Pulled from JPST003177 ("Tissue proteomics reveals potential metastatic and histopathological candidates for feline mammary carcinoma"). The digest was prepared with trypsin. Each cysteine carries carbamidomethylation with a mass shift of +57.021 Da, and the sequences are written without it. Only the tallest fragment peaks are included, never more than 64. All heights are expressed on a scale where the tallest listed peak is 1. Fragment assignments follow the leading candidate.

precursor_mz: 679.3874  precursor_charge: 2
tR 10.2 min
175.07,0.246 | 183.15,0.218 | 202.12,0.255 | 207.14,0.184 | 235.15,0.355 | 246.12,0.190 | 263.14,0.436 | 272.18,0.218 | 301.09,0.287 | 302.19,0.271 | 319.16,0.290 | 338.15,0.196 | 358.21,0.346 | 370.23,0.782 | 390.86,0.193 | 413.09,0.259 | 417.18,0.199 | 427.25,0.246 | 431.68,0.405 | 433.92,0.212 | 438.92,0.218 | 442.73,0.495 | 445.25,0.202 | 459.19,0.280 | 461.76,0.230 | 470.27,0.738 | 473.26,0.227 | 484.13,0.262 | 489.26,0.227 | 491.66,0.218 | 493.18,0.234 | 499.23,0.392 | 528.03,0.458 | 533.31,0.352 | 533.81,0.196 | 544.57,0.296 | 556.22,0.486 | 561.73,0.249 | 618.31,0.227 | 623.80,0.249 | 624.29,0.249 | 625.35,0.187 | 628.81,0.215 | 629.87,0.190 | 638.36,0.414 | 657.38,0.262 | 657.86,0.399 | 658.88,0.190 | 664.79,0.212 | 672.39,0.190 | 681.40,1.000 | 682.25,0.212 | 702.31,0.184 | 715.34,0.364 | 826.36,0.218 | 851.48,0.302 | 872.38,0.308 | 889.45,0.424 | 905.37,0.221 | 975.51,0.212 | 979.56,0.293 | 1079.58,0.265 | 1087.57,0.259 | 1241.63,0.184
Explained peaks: 272.18 = y2+, 470.27 = y4+, 370.23 = y6++, 263.14 = b2+, 851.48 = y7-NH3+, 235.15 = a2+
Sequence: VYVQELRPTPR
Confidence: fairly high
Calculated monoisotopic mass: 1356.7514 Da
Bonds covered: 4 of 10
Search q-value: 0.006
Measured neutral mass: 1356.760 Da
Order not shown by the fragments: V1-Y2, V3-E5, L6-R7, P8-T9, P10-R11